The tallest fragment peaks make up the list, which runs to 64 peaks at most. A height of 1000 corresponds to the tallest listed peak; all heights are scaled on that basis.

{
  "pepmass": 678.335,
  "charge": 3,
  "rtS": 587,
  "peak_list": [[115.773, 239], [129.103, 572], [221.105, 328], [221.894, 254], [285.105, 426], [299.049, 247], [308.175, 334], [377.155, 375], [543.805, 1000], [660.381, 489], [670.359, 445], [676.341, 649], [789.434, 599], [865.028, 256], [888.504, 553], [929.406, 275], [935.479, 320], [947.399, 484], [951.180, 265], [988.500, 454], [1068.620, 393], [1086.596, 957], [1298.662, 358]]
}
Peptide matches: {"M(ox)HASSGTTGTPTVIYHTQK": 0.90}
Formula: C86H137N25O30S
Theoretical neutral mass: 2031.9684 Da
Explained intensity: 39%
Bonds covered: 4 of 18
From protein: Phenylacetate-coenzyme A ligase (C3Y92_12505, A0A4P6HLI3)
Location: 86-104
Measured neutral mass: 2031.983 Da
Residues whose order the peaks leave open: M1-H2, A3-T10, P11-T12, I14-K19
What each peak is:
ion	m/z
y9++	543.805
y6	789.434
y1-H2O	129.103
y7	888.504
b10	947.399
b2	285.105
b2-CH4SO	221.105

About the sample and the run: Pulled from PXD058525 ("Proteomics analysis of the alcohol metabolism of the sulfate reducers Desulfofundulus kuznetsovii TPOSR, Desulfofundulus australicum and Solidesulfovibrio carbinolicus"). The sample: material: cells; genotype: wild type; treatment: electron donor: ethanol; dose: 20 mM; medium: sulfate basal medium with cobalt and vitamin B12; time: mid-exponential phase. Protein digestion was performed with trypsin. Instrument = Orbitrap Exploris 480; fragmentation = HCD.